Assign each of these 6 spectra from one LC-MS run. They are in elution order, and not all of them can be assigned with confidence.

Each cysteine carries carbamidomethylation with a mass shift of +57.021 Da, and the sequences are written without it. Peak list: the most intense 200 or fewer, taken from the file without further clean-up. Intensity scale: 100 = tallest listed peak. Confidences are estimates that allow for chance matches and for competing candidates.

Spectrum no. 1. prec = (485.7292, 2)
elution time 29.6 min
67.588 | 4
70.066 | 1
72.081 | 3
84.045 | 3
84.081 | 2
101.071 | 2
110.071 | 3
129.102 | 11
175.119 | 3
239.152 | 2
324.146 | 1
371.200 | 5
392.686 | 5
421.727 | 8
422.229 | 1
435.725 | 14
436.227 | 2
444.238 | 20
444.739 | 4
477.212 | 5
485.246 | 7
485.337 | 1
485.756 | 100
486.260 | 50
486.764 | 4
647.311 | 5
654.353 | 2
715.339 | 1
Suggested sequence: WHGTEQGR
Probability correct: 0.70
Peaks accounted for:
175.119,y1
647.311,y6
392.686,y7++
324.146,b2
477.212,p-NH3++
84.045,E-H2O immonium
101.071,Q immonium
110.071,H immonium

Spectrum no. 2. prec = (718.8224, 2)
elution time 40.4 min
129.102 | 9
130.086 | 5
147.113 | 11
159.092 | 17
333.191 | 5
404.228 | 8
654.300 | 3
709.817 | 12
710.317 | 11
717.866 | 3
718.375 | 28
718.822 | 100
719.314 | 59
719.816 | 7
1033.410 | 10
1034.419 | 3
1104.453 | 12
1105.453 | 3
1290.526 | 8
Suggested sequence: ETGGGRESGSDAWK
Probability correct: 0.90
Peaks accounted for:
147.113,y1
333.191,y2
404.228,y3
654.300,y13++
1033.410,b11
1104.453,b12
1290.526,b13
129.102,y1-H2O
130.086,y1-NH3
709.817,p-H2O++
718.822,p++
159.092,W immonium
710.317,p-H2O++ 13C
1034.419,b11 13C
1105.453,b12 13C

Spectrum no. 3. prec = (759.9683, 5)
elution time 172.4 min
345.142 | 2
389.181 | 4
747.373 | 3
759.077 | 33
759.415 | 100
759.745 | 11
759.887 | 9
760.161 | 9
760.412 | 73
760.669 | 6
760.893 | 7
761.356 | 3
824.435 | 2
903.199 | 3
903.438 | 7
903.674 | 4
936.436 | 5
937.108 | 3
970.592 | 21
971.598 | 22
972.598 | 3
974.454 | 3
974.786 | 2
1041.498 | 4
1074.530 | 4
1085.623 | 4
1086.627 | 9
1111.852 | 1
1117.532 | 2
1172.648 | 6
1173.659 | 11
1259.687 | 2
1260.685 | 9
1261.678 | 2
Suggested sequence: unassigned
Several fragments fit a peptide of similar m/z: DAASSDPLNTVLSVK, 2+, precursor 758.90. Ions: b4 345.142, y9 970.592, y10 1085.623, y11 1172.648, y12 1259.687

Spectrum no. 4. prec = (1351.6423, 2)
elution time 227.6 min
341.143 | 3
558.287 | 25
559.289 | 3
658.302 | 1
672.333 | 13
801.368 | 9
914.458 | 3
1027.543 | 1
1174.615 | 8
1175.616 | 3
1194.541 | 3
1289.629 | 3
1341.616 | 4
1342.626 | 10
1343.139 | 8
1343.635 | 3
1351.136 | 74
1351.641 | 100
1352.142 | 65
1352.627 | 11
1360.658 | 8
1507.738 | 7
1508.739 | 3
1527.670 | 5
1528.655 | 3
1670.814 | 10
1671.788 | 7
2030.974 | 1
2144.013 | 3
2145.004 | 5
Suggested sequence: no peptide assigned
Several fragments fit a peptide of similar m/z: TAVEQEMNKYFADFLLENPNEAK, 2+, precursor 1351.14. Ions: y5 558.287, b6 658.302, y6 672.333, y7 801.368, y8 914.458, y9 1027.543, y10 1174.615, b10 1194.541, y11 1289.629, b11 1341.616, y13 1507.738, b13 1527.670, y14 1670.814, b18 2144.013

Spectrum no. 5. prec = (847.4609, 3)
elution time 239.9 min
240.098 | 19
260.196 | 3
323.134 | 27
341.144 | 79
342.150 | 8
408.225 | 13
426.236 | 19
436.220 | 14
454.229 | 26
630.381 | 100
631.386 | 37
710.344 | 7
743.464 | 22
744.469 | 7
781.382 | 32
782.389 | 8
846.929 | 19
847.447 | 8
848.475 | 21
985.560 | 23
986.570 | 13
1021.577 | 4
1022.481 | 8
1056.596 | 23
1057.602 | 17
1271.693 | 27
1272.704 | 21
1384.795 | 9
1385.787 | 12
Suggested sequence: none found

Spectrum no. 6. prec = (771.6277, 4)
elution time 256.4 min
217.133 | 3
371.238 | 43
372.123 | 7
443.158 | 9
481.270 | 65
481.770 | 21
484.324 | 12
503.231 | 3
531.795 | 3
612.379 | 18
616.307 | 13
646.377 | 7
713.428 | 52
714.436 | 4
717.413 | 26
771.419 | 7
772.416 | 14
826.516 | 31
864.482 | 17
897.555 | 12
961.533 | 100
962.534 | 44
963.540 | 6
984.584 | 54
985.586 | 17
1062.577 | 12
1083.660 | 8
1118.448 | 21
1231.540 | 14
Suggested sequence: QMEAMGCDSVAIKDMAGLLTPFATGELVK
Probability correct: 0.60
Peaks accounted for:
646.377,y6
717.413,y7
864.482,y8
961.533,y9
481.270,y9++
1062.577,y10
531.795,y10++
372.123,b3-NH3
443.158,b4-NH3
481.770,y9++ 13C
962.534,y9 13C
963.540,y9 13C2

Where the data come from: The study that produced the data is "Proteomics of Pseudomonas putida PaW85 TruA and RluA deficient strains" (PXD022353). Species: Pseudomonas putida KT2440. Sample conditions: strain: PaW85 (KT2440 isogenic); material: whole cells; genotype: truA deletion; medium: M9 glucose + casamino acids; time: mid-log phase. Enzyme: trypsin. Note that the instrument was LTQ Orbitrap XL.